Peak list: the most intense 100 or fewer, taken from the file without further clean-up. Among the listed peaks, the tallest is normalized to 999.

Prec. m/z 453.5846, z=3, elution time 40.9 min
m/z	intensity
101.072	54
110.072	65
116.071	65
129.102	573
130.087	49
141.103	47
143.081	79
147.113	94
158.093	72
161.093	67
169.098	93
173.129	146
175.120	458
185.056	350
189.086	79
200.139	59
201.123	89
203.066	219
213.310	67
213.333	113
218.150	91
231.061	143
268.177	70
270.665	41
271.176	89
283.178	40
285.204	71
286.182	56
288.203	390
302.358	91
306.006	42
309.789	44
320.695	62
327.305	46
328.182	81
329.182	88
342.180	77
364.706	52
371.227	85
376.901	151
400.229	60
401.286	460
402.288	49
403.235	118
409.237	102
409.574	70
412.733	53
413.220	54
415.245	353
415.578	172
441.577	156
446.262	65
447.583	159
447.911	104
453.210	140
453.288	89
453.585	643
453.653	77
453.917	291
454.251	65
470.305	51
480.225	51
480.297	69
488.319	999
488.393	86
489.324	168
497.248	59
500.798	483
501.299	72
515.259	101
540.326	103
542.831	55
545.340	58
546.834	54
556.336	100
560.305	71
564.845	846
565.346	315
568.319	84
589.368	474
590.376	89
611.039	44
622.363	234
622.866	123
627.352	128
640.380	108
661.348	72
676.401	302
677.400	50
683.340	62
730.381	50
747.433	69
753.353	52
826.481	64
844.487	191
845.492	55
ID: DDKRPASTSLLR
Estimated confidence: firm
Also possible: none
Chemical formula: C56H99N19O20; Precursor mass error: +0.4 ppm; Share of listed intensity explained: 69%; Cleavages seen: 11 of 11; Species: Saccharomyces cerevisiae; Precursor neutral mass: 1357.732 Da
Assignments: 175.120 is y(1) +R, 288.203 is y(2) +L, 401.286 is y(3) +L, 488.319 is y(4) +S, 589.368 is y(5) +T, 676.401 is y(6) +S, 747.433 is y(7) +A, 844.487 is y(8) +P, 500.798 is y(9)²⁺ +R, 564.845 is y(10)²⁺ +K, 376.901 is y(10)³⁺, 622.363 is y(11)²⁺ +D, 415.245 is y(11)³⁺, 231.061 is b(2) +DD, 515.259 is b(4) +KR, 683.340 is b(6) +PA, 342.180 is b(6)²⁺, 158.093 is y(1)-NH3, 271.176 is y(2)-NH3, 470.305 is y(4)-H2O, 286.182 is y(5)-H2O²⁺, 826.481 is y(8)-H2O, 556.336 is y(10)-NH3²⁺, 497.248 is b(4)-H2O, 753.353 is b(7)-NH3, 203.066 is a(2), 447.583 is prec-H2O³⁺, 447.911 is prec-NH3³⁺, 453.585 is prec³⁺, 141.103 is internal PA-CO, 161.093 is internal ST-CO, 169.098 is internal PA, 173.129 is internal SL-CO, 189.086 is internal ST, 201.123 is internal SL, 285.204 is internal KR, 400.229 is internal DKR, 402.288 is y(3) isotope, 415.578 is y(11)³⁺ isotope, 453.917 is prec³⁺ isotope, 454.251 is prec³⁺ 2nd isotope, 489.324 is y(4) isotope, 501.299 is y(9)²⁺ isotope, 565.346 is y(10)²⁺ isotope, 590.376 is y(5) isotope, 622.866 is y(11)²⁺ isotope, 677.400 is y(6) isotope, 845.492 is y(8) isotope

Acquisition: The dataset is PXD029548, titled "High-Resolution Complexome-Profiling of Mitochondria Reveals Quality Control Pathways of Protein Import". The sample was obtained from Saccharomyces cerevisiae. Sample conditions: material: isolated mitochondria; extract: digitonin-solubilised protein complexes, blue native gel slice; fraction: gel slice 113. Digestion enzyme: trypsin. Instrument: Orbitrap Exploris 480.